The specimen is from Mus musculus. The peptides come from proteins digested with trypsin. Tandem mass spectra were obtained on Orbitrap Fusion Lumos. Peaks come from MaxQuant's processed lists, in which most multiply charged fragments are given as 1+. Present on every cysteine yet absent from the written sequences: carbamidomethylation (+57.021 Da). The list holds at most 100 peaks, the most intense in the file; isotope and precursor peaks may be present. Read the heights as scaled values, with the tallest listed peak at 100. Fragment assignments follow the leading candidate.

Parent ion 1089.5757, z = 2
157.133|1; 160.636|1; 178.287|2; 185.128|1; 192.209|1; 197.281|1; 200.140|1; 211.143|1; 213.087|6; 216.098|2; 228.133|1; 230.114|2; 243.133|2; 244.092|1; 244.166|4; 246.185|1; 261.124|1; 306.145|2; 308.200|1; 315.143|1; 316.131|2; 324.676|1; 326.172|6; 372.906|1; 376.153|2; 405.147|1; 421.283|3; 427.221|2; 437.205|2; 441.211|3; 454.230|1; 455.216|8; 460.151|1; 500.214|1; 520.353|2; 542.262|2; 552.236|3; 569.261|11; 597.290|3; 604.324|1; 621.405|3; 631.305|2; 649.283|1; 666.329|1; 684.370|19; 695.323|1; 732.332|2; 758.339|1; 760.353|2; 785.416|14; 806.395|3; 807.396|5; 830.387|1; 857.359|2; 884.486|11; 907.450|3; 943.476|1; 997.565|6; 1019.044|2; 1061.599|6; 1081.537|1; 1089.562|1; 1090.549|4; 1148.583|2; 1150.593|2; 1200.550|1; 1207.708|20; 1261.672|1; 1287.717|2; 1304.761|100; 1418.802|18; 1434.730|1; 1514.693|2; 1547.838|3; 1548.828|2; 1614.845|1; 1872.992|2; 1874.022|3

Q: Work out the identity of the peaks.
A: y2 +PK 244.166, y6 684.370, y7 +T 785.416, y8 +V 884.486, y9 +I 997.565, y11 +PL 1207.708, y12 +P 1304.761, y13 +N 1418.802, y14 +E 1547.838, y17 +PDL 1872.992, b3 +AAY 306.145, b6 +PDL 631.305, b7 +E 760.353, b5-H2O 500.214, b8-NH3 857.359, int(PL) 211.143, int(PD) 213.087, int(SQ) 216.098, int(LE) 243.133, int(EN) 244.092, int(YP) 261.124, int(PDL) 326.172, int(YPD) 376.153, int(PPLI) 421.283, int(PSQQ) 441.211, int(LENP) 454.230, int(PDLE) 455.216, int(PPLIV) 520.353, int(PDLEN) 569.261, y14 isotope 1548.828

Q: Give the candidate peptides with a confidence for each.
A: AAYPDLENPPLIVTPSQQPK
Probability correct: 99%

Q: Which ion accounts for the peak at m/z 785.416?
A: For m/z 785.416, the assignment is y7: the last 7 residues (TPSQQPK), charge 1+.

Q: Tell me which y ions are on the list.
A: y2, y6, y7, y8, y9, y11, y12, y13, y14 and y17.

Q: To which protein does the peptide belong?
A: Arginine--tRNA ligase, cytoplasmic (Rars1, Q9D0I9), residues 90 to 109.